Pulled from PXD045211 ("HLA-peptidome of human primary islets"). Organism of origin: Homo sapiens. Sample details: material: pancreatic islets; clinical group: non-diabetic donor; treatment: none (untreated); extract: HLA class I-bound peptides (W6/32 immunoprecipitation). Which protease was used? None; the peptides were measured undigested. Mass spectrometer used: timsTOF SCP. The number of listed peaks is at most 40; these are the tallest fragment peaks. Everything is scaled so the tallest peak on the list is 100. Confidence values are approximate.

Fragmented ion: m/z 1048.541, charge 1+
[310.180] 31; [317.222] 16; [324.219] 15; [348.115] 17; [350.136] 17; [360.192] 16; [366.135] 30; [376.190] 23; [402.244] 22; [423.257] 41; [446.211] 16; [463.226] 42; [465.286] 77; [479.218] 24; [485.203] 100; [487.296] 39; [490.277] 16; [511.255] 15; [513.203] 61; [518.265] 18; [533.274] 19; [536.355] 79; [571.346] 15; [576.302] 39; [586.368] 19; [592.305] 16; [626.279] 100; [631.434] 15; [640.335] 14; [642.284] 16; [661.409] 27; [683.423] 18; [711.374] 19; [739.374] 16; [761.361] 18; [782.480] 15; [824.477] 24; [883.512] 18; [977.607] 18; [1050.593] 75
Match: YSDFLLYK (99%)
Bond coverage: 4 of 7
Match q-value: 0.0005
Taxon: Homo sapiens
Matched peaks:
[310.180] 31 [y2]; [317.222] 16 [?]; [324.219] 15 [?]; [348.115] 17 [?]; [350.136] 17 [internal SDF]; [360.192] 16 [?]; [366.135] 30 [b3]; [376.190] 23 [internal DFL]; [402.244] 22 [?]; [423.257] 41 [y3]; [446.211] 16 [?]; [463.226] 42 [internal SDFL]; [465.286] 77 [?]; [479.218] 24 [?]; [485.203] 100 [a4]; [487.296] 39 [?]; [490.277] 16 [?]; [511.255] 15 [?]; [513.203] 61 [b4]; [518.265] 18 [?]; [533.274] 19 [?]; [536.355] 79 [y4]; [571.346] 15 [?]; [576.302] 39 [?]; [586.368] 19 [?]; [592.305] 16 [?]; [626.279] 100 [b5]; [631.434] 15 [?]; [640.335] 14 [?]; [642.284] 16 [?]; [661.409] 27 [?]; [683.423] 18 [y5]; [711.374] 19 [a6]; [739.374] 16 [b6]; [761.361] 18 [?]; [782.480] 15 [?]; [824.477] 24 [?]; [883.512] 18 [?]; [977.607] 18 [?]; [1050.593] 75 [?]